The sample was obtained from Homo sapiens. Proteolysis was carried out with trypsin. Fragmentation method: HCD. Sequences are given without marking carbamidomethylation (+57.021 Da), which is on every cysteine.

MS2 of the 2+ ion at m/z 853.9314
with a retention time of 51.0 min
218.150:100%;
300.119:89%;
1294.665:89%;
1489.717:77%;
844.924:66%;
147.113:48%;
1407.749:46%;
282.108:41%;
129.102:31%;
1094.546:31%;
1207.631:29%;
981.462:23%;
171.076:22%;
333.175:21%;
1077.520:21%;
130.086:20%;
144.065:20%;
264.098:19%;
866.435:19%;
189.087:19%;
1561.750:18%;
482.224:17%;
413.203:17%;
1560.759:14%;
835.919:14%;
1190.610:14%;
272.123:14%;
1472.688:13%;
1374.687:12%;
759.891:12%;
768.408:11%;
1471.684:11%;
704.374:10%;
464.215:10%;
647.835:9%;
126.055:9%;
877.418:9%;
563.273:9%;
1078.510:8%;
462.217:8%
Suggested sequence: (+42.01)-EQLSLLDRFTEDAK
Chance of being right: 99%
Mods: acetylation on the N-terminus; Taxon: Homo sapiens; Precursor neutral mass: 1705.848 Da; Stretches of unproven order: R8-F9
Fragment ions: {"y2": 218.15, "b2": 300.12, "y11": 1294.67, "b12": 1489.72, "precursor-H2O++": 844.92, "y1": 147.11, "y12": 1407.75, "b2-H2O": 282.11, "y1-H2O": 129.10, "y9": 1094.55, "y10": 1207.63, "y8": 981.46, "y3": 333.18, "y9-NH3": 1077.52, "y1-NH3": 130.09, "a1": 144.07, "y7": 866.44, "b13 isotope": 1561.75, "b4-H2O": 482.22, "b3": 413.20, "b13": 1560.76, "y10-NH3": 1190.61, "a2": 272.12, "b12-NH3": 1472.69, "b11": 1374.69, "y13-NH3++": 759.89, "y13++": 768.41, "y12++": 704.37, "y11++": 647.84, "y5": 563.27, "y4": 462.22}